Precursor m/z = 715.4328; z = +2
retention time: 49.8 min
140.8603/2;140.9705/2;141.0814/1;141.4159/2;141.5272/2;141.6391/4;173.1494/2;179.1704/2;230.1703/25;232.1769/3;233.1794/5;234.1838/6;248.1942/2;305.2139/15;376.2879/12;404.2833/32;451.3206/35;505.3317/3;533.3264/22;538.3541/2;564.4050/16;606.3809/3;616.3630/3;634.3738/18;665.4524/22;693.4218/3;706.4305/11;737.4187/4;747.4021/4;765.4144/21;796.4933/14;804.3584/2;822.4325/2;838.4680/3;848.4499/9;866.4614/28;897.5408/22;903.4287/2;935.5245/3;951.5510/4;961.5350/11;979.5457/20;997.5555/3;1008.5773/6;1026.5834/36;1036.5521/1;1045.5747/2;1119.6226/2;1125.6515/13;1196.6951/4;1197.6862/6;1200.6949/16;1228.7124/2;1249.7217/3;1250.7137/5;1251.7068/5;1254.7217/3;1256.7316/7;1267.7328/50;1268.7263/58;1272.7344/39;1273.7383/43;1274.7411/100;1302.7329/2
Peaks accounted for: y1 +K[TMTpro] at 451.3206, y2 +L at 564.4050, y3 +T at 665.4524, y4 +M at 796.4933, y5 +T at 897.5408, y6 +E at 1026.5834, b1 +[TMTpro]-V at 404.2833, b2 +E at 533.3264, b3 +T at 634.3738, b4 +M at 765.4144, b5 +T at 866.4614, b6 +L at 979.5457, y6-H2O at 1008.5773, b3-H2O at 616.3630, b4-H2O at 747.4021, b5-H2O at 848.4499, b6-H2O at 961.5350, a1 at 376.2879, a2 at 505.3317, a3 at 606.3809, a4 at 737.4187, a5 at 838.4680, a6 at 951.5510, precursor-H2O^2 at 706.4305, intact tag at 305.2139
ID: [TMTpro]-VETMTLK[TMTpro]
Assignment confidence: 0.99
Molecular formula: C51[13C]14H114N10[15N]4O18S
Calculated monoisotopic mass: 1428.8507 Da
Mass error: +0.2 ppm
Intensity explained: 46%
Bonds covered: 6 of 6
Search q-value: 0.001
Taxon: Mus musculus
Order not shown by the fragments: none

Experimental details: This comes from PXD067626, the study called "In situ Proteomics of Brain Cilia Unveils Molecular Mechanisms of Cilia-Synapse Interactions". The biological source of the sample is Mus musculus. Recorded for this sample: extract: streptavidin-enriched biotinylated proteins; fraction: fraction 8. Digestion of the proteins employed trypsin. Dissociation method: HCD.